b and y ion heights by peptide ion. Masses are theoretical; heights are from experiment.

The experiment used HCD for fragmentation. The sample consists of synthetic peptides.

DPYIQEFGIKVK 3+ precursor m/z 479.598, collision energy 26
m/z 147.113 (353) (y1)
m/z 213.087 (314) (b2)
m/z 246.181 (59) (y2)
m/z 272.694 (59) (y5(2+))
m/z 346.229 (373) (y6(2+))
m/z 374.276 (118) (y3)
m/z 376.150 (353) (b3)
m/z 474.779 (549) (y8(2+))
m/z 487.360 (59) (y4)
m/z 489.234 (137) (b4)
m/z 531.321 (843) (y9(2+))
m/z 544.382 (549) (y5)
m/z 612.853 (1000) (y10(2+))
m/z 617.293 (137) (b5)
m/z 645.840 (59) (b11(2+))
m/z 661.379 (118) (y11(2+))
m/z 691.450 (255) (y6)
m/z 746.336 (137) (b6)
m/z 820.493 (216) (y7)
m/z 948.551 (157) (y8)

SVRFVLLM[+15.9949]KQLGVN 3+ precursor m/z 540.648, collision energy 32
m/z 133.061 (1000) (y1)
m/z 187.108 (20) (b2)
m/z 232.129 (40) (y2)
m/z 289.151 (20) (y3)
m/z 295.176 (20) (b5(2+))
m/z 343.209 (60) (b3)
m/z 351.719 (10) (b6(2+))
m/z 402.235 (20) (y4)
m/z 459.758 (20) (y8(2+))
m/z 490.277 (40) (b4)
m/z 530.293 (20) (y5)
m/z 589.346 (360) (b5)
m/z 609.855 (130) (b10(2+))
m/z 658.388 (100) (y6)
m/z 666.397 (50) (b11(2+))
m/z 694.908 (80) (b12(2+))
m/z 702.430 (520) (b6)
m/z 744.442 (60) (b13(2+))
m/z 805.424 (100) (y7)
m/z 815.514 (270) (b7)
m/z 918.508 (40) (y8)
m/z 962.549 (210) (b8)
m/z 1090.644 (30) (b9)

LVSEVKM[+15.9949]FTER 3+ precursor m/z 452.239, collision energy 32
m/z 175.119 (230) (y1)
m/z 213.160 (270) (b2)
m/z 304.162 (80) (y2)
m/z 405.209 (160) (y3)
m/z 414.208 (380) (y6(2+))
m/z 463.742 (440) (y7(2+))
m/z 526.278 (20) (b9(2+))
m/z 528.263 (60) (y8(2+))
m/z 552.278 (490) (y4)
m/z 571.779 (1000) (y9(2+))
m/z 621.313 (220) (y10(2+))
m/z 699.313 (560) (y5)
m/z 827.408 (350) (y6)
m/z 926.476 (160) (y7)
m/z 1055.519 (20) (y8)
m/z 1142.551 (10) (y9)